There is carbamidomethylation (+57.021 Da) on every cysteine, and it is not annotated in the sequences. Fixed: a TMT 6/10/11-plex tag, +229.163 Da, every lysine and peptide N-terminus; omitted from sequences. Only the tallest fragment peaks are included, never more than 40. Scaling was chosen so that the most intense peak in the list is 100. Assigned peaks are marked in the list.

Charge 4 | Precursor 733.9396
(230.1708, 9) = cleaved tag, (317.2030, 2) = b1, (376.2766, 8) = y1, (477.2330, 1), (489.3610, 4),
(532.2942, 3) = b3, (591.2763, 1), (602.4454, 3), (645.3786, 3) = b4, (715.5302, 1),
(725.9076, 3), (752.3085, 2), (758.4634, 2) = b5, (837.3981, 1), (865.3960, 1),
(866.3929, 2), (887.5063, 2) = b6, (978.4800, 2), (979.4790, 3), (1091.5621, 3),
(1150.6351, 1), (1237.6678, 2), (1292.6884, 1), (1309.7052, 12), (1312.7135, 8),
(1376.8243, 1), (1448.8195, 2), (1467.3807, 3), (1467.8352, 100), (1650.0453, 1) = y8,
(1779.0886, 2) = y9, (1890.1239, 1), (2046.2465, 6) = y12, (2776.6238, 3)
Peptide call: SSQLLEPAVEETTKKEVK - good
PTMs: only the fixed ones
Molecular formula: C119[13C]16H230N26[15N]4O40
Theoretical neutral mass: 2931.7304 Da
Error: -0.4 ppm
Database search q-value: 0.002
Organism: Homo sapiens
Precursor neutral mass: 2931.729 Da

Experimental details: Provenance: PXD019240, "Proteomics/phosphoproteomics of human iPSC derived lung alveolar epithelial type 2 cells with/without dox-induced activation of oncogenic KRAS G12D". Sample source (organism): Homo sapiens. Sample conditions: strain: iPSC line with NKX2-1 GFP and SFTPC tdTomato reporters; material: iPSC-derived alveolar epithelial type 2 cells; genotype: doxycycline-inducible KRAS G12D in AAVS1; extract: whole proteome; tmt mix: doxycycline vs vehicle. Enzymatic digestion was performed using trypsin. The mass spectrometer was Q Exactive HF-X. Fragment peaks have been charge-reduced to 1+ wherever their charge could be determined.